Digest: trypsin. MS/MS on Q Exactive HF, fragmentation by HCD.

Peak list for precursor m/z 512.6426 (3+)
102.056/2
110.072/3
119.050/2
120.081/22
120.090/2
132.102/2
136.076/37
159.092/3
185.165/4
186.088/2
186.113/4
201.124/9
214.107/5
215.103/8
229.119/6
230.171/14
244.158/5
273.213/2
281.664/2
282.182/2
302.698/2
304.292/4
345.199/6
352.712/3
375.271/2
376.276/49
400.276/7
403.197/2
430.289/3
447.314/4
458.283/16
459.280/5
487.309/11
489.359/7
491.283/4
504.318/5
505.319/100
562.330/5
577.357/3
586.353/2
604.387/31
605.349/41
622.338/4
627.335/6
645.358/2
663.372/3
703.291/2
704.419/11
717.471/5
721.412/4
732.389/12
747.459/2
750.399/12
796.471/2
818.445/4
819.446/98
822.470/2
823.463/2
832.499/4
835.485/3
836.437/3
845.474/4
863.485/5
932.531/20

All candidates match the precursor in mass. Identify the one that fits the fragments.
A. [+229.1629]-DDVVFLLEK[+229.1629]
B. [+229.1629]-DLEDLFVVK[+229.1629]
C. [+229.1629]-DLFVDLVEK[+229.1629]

Pick C, [+229.1629]-DLFVDLVEK[+229.1629]. Tally of matched b and y ions: 3 for A, 3 for B and 12 for C.

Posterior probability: 99%
What each peak is:
102.056 immonium E
120.081 immonium F
201.124 DL-CO internal
215.103 VD internal
229.119 DL internal
230.171 tag ion
244.158 y2-H2O 2+
302.698 y3 2+
345.199 b1
376.276 y1
430.289 a2
458.283 b2
487.309 y2-H2O
505.319 y2
577.357 a3
604.387 y3
605.349 b3
704.419 b4
717.471 y4
819.446 b5
832.499 y5
932.531 b6